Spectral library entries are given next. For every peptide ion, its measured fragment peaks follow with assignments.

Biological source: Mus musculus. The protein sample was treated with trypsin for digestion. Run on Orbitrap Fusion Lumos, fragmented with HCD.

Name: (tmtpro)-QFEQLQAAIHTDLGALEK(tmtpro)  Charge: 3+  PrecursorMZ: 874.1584
peak 178.264 100 | peak 110.071 31 <immonium H> | peak 451.320 28 <y1> | peak 837.440 25 <b4> | peak 178.254 22 | peak 821.506 21 <y5> | peak 1220.656 19 <b8> | peak 950.526 16 <b5> | peak 158.964 16 | peak 844.441 15 <b12^2 isotope> |
peak 709.386 14 <b3> | peak 575.314 14 | peak 580.362 13 <y2> | peak 1150.651 12 <y8> | peak 843.938 11 <b12^2> | peak 1334.736 11 | peak 433.275 10 <b1> | peak 419.225 9 | peak 1078.579 9 <b6> | peak 348.257 9 |
peak 693.447 9 <y3> | peak 467.225 9 <int. IHTD> | peak 1233.179 9 | peak 476.263 9 | peak 305.213 9 <whole tag> | peak 1419.024 8 | peak 1050.609 8 | peak 644.868 8 | peak 934.596 8 <y6> | peak 1333.745 8 <b9> |
peak 951.544 8 | peak 136.076 8 | peak 1182.530 8 | peak 120.081 7 <immonium F> | peak 1476.144 7 | peak 929.494 7 | peak 230.170 7 | peak 1113.594 7 | peak 286.140 7 <int. DLG> | peak 174.153 6 |
peak 213.113 6 | peak 161.774 6 | peak 203.680 6 | peak 223.155 5 | peak 156.212 5 | peak 155.082 5 | peak 100.601 4
Conf.: 99%